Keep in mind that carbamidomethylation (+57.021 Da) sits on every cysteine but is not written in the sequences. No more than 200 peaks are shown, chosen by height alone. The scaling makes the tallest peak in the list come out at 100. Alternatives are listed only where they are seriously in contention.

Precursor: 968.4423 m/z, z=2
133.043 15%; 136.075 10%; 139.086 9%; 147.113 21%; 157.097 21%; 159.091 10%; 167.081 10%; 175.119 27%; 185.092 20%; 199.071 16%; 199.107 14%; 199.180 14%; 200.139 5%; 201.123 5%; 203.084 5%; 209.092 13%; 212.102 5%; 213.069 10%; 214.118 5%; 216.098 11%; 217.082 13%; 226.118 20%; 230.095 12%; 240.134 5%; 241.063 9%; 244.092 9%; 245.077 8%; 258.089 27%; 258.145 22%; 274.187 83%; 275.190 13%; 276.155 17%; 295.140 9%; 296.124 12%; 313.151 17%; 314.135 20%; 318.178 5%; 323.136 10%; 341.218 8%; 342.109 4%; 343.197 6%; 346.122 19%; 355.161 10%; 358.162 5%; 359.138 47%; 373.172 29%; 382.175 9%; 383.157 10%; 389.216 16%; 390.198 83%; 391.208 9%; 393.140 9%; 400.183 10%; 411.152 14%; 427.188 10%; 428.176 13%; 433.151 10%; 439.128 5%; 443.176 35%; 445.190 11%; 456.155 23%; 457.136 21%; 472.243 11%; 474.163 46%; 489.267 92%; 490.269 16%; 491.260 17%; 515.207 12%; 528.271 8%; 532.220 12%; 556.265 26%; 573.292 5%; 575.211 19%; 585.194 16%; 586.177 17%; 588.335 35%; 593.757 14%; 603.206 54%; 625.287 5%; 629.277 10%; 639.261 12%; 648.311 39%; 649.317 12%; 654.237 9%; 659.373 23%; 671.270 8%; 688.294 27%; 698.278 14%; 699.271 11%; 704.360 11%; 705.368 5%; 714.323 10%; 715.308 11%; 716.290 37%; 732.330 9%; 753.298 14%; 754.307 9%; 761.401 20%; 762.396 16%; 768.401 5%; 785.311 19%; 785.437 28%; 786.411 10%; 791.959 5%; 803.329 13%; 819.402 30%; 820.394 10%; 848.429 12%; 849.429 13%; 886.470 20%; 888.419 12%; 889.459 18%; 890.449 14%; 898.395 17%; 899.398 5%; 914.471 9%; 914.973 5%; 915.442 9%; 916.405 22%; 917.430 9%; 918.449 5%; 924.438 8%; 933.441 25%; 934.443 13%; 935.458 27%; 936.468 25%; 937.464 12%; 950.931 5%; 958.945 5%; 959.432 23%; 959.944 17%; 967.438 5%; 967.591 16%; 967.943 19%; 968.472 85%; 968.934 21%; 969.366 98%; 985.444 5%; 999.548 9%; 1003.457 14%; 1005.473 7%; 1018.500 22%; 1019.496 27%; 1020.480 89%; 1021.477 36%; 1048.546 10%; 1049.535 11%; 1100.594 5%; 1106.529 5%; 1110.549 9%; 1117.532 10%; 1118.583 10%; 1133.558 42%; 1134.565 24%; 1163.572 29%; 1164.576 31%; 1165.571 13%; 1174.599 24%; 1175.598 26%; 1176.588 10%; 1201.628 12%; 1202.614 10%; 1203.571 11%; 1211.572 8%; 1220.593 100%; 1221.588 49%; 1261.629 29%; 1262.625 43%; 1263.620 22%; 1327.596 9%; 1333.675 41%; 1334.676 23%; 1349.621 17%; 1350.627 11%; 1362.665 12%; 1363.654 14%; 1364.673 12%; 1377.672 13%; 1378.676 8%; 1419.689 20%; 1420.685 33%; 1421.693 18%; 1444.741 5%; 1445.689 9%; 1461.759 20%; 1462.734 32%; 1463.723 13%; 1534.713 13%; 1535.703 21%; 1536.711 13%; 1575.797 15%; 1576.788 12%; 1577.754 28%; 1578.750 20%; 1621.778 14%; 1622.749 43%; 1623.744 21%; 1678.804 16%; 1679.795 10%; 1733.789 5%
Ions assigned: y1 147.113, y2 276.155, y3 390.198, y4 489.267, y5 588.335, y6 659.373, y7 819.402, y8 933.441, y9 1020.480, y10 1133.558, y11 1220.593, y12 1333.675, y13 1462.734, y14 1577.754, y15 1678.804, y16^2 888.419, b2 258.089, b3 359.138, b4 474.163, b5 603.206, b6 716.290, b7 803.329, b8 916.405, y2-H2O 258.145, y3-NH3 373.172, y4-NH3 472.243, y8-H2O 915.442, y11-NH3 1203.571, y13-NH3 1445.689, b4-H2O 456.155, b5-H2O 585.194, b6-H2O 698.278, b7-H2O 785.311, b8-H2O 898.395, a1 133.043, a2 230.095, a5 575.211, a6 688.294, parent-H2O^2 959.432, internal-TD-H2O 199.071, internal-PT 199.107, internal-LS 201.123, internal-VN 214.118, internal-NE-CO 216.098, internal-TD 217.082, internal-NE 244.092, internal-DE 245.077, internal-PTD-H2O 296.124, internal-PTD 314.135, internal-TDE 346.122, internal-DEL 358.162, internal-SNCA 433.151, internal-PTDE 443.176, internal-DELS 445.190, y4 isotope 490.269, b8-H2O isotope 899.398, y8 isotope 934.443, y9 isotope 1021.477, y10 isotope 1134.565, y11 isotope 1221.588, y12 isotope 1334.676, y14 isotope 1578.750, y15 isotope 1679.795
First choice: CPTDELSLSNCAVVNEK (confidence 99%)
Mods: only the fixed ones | Elemental formula: C78H130N22O31S2 | Calculated monoisotopic mass: 1934.8714 Da | Mass error: -0.7 ppm | Matched intensity: 44% | Bond coverage: 16 of 16 | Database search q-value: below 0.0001 | Protein match: Vesicle-fusing ATPase (Nsf, P46460) | Location: 11-27 | Neutral mass: 1934.870 Da

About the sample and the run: The material is from Mus musculus. The proteins were cleaved with trypsin. Mass spectrometer Q Exactive Plus, fragmentation HCD.